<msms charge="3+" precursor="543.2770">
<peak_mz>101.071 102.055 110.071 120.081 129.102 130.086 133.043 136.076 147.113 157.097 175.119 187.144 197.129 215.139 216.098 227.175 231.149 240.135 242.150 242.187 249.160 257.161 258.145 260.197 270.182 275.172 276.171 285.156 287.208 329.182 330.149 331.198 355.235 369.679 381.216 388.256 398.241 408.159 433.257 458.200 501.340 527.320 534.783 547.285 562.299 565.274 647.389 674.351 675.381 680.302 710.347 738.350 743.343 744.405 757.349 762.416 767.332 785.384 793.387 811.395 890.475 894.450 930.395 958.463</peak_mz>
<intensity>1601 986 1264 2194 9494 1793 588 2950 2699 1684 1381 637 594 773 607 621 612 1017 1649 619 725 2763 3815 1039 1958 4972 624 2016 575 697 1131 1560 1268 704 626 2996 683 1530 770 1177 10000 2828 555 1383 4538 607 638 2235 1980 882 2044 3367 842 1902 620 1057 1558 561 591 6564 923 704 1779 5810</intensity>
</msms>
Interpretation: RIYELSQPYM[+15.9949]PSK (firm)
Elemental formula: C73H114N18O22S; Monoisotopic mass: 1626.8076 Da; Explained intensity: 36%; Precursor neutral mass: 1626.809 Da
Assigned peaks:
  147.113 y1
  331.198 y3
  738.350 y6
  369.679 y6(2+)
  433.257 b3
  562.299 b4
  675.381 b5
  762.416 b6
  890.475 b7
  129.102 y1-H2O
  130.086 y1-NH3
  157.097 y3-H2O(2+)
  674.351 y6-CH4SO
  744.405 b6-H2O
  647.389 a5
  329.182 LSQ internal
  408.159 PYM[+15.9949] internal
  101.071 Q immonium
  102.055 E immonium
  136.076 Y immonium

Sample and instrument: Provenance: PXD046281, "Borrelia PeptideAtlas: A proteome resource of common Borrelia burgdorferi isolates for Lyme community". The biological material was derived from Borreliella burgdorferi. Experimental condition: run type: fraction series; strain: B31-5A4; extract: total proteome, high pH reversed-phase fractionation; fraction: fraction 9.